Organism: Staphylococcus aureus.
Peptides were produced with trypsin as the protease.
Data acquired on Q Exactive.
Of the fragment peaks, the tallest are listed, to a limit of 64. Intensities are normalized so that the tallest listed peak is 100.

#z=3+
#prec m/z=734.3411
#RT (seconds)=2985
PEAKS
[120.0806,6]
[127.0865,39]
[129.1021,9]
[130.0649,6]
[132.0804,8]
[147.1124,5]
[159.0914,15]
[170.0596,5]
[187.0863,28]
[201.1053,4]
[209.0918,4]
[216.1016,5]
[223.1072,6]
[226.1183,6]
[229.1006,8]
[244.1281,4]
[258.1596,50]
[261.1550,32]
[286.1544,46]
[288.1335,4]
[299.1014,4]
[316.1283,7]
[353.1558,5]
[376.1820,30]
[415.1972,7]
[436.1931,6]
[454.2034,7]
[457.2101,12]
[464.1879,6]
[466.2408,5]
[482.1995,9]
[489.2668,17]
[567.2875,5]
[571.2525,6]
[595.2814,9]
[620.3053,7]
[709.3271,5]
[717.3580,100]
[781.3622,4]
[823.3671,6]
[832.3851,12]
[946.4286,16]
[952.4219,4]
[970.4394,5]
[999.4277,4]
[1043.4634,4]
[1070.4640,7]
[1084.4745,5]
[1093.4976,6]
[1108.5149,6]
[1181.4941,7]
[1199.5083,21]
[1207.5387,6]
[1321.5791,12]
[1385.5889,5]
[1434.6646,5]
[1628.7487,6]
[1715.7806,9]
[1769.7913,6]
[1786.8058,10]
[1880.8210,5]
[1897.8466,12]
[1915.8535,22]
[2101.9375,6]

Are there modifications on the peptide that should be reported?
No reportable modification.

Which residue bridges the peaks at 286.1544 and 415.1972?
Subtraction gives 129.0428, which matches the residue mass of glutamate (E) (129.0426).

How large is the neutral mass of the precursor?
The neutral mass is 2200.001 Da, from (m/z − 1.00728) × 3.

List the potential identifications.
{"VWEASGHLNNFNDPMIDNK": "99%"}

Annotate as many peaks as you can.
120.08 -> imm F; 129.10 -> y1-H2O+; 147.11 -> y1+; 159.09 -> imm W; 201.11 -> internal PM-CO; 229.10 -> internal PM; 244.13 -> y2-NH3+; 258.16 -> a2+; 261.16 -> y2+; 286.15 -> b2+; 288.13 -> internal WE-CO; 316.13 -> internal WE; 353.16 -> internal ASGH; 376.18 -> y3+; 415.20 -> b3+; 457.21 -> internal DPMI; 489.27 -> y4+; 571.25 -> internal PMIDN; 620.31 -> y5+; 709.33 -> y12-NH3++; 717.36 -> y6+; 832.39 -> y7+; 946.43 -> y8+; 1093.50 -> y9+; 1108.51 -> b10+; 1207.54 -> y10+; 1321.58 -> y11+; 1434.66 -> y12+; 1628.75 -> y14+; 1715.78 -> y15+; 1769.79 -> y16-NH3+; 1786.81 -> y16+; 1897.85 -> y17-H2O+; 1915.85 -> y17+; 2101.94 -> y18+

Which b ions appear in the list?
b2, b3 and b10.